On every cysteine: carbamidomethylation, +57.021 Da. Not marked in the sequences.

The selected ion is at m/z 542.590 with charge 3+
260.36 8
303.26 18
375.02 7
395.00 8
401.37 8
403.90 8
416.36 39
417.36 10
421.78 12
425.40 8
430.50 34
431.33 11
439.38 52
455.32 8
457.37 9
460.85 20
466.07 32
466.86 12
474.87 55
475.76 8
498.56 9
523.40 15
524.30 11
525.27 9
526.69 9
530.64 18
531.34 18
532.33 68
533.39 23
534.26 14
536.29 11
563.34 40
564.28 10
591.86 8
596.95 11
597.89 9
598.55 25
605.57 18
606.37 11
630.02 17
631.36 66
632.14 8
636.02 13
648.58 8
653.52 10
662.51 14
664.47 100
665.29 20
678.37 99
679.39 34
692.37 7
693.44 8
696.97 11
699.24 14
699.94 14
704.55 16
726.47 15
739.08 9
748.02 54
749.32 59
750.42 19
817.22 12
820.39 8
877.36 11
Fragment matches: 303.26 y2 +QR; 416.36 y3 +I; 563.34 y4 +F; 678.37 y5 +D; 749.32 y6 +A; 820.39 y7 +A; 704.55 y12^2; 748.02 y13^2 +S; 692.37 b6; 403.90 b7^2 +N; 877.36 b8 +A; 439.38 b8^2; 474.87 b9^2 +A; 532.33 b10^2 +D; 662.51 b12^2 +FI; 726.47 b13^2 +Q; 523.40 b10-18^2; 596.95 b11-18^2; 653.52 b12-18^2; 417.36 y3 iso1; 564.28 y4 iso1; 679.39 y5 iso1; 750.42 y6 iso1
Proposed peptide: MSKEESNAADFIQR (99%)
Formula: C67H108N20O25S | Calculated monoisotopic mass: 1624.7515 Da | Intensity explained: 50% | Backbone bonds with an ion: 10 of 13 | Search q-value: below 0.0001 | Residues whose order the peaks leave open: K3-S6

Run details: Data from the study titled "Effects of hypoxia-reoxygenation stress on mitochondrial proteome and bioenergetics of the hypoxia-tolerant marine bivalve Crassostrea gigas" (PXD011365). The origin of the sample is Magallana gigas. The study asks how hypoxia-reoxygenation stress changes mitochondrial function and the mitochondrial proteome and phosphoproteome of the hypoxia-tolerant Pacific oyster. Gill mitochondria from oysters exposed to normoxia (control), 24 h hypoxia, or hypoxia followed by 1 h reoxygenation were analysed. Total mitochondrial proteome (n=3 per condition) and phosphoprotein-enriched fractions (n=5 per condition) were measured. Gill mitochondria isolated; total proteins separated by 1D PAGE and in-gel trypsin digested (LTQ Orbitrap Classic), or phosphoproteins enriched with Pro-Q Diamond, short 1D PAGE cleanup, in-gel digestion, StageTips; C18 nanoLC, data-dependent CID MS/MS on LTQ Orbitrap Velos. The sample: material: gill mitochondria; extract: phosphoprotein-enriched mitochondrial proteins. Proteins were digested with trypsin. Fragments were measured at unit resolution, so match them within 0.5 m/z.